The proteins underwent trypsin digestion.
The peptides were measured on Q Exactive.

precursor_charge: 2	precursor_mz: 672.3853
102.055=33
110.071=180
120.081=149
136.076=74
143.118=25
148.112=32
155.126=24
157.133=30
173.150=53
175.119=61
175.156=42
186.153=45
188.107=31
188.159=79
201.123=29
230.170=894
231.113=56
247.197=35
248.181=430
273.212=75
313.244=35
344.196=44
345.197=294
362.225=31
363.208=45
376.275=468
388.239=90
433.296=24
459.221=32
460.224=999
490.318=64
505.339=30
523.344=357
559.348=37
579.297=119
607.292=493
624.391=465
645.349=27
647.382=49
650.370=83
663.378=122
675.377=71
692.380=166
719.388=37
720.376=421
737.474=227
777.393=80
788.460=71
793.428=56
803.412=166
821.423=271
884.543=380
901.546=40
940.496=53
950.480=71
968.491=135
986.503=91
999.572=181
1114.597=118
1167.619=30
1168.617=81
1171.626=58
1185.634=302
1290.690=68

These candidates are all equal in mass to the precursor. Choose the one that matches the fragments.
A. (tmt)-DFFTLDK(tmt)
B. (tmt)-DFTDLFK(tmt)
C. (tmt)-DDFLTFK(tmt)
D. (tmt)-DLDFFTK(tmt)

Result: C, (tmt)-DDFLTFK(tmt).

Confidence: 0.99
Fragment ions: 460.224 (b2) | 230.170 (whole tag) | 607.292 (b3) | 376.275 (y1) | 624.391 (y3) | 720.376 (b4) | 884.543 (y5) | 523.344 (y2) | 345.197 (b1) | 821.423 (b5) | 737.474 (y4) | 999.572 (y6) | 692.380 (a4) | 803.412 (b5-H2O) | 120.081 (imm F) | 968.491 (b6) | 663.378 (p-H2O++) | 579.297 (a3) | 950.480 (b6-H2O) | 793.428 (a5) | 940.496 (a6)